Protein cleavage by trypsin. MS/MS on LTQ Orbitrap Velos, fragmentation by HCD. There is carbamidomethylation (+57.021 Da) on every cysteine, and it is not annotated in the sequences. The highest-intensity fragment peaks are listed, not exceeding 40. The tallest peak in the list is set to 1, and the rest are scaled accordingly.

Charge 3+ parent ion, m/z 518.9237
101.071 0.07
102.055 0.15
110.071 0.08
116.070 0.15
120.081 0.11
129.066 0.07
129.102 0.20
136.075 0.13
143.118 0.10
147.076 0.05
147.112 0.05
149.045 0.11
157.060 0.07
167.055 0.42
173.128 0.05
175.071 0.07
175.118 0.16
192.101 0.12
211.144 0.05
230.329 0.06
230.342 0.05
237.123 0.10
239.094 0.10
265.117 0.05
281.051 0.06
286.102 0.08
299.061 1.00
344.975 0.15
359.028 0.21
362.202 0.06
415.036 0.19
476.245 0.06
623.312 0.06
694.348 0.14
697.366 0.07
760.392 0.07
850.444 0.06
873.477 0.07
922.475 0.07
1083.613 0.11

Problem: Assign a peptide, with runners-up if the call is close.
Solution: YTPSQQGVAFNSGAK (prob. 99%)

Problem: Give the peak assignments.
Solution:
* 101.071 = imm Q
* 120.081 = imm F
* 129.102 = y1-H2O
* 136.075 = imm Y
* 147.112 = y1
* 237.123 = a2
* 265.117 = b2
* 362.202 = y4
* 476.245 = y5
* 623.312 = y6
* 694.348 = y7
* 850.444 = y9

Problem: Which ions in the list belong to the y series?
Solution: y1, y4, y5, y6, y7 and y9.